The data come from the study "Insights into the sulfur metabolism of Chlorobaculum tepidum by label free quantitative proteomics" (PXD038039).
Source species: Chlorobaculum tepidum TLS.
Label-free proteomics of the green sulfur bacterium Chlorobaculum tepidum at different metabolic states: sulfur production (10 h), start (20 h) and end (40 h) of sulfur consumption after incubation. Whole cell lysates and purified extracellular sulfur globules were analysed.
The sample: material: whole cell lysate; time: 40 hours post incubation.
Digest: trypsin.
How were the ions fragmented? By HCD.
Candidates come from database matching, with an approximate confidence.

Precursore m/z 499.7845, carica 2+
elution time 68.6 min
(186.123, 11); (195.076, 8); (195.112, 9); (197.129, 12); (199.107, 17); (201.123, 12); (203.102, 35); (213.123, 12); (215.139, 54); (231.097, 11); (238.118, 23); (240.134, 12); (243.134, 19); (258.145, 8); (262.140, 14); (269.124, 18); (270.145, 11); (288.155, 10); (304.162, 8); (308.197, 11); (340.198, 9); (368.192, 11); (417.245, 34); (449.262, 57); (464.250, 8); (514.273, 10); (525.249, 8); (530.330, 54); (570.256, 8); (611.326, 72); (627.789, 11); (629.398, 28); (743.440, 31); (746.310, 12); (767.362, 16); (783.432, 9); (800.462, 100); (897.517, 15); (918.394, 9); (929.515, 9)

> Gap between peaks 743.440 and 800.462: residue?
Difference 57.022, in line with glycine (G) (residue mass 57.021).

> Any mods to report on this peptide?
None to report.

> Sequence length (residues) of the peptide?
9 residues in total.

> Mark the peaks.
304.162 y2+; 417.245 y3+; 530.330 y4+; 629.398 y5+; 743.440 y6+; 800.462 y7+; 897.517 y8+; 449.262 y8++; 199.107 b2+; 783.432 y7-NH3+; 238.118 b3-H2O+; 215.139 IE-CO internal; 243.134 IE internal; 269.124 PGN internal; 368.192 PGNV internal

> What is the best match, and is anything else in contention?
TPGNVIIER
Reliability: 0.99

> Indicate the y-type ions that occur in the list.
y2, y3, y4, y5, y6, y7 and y8.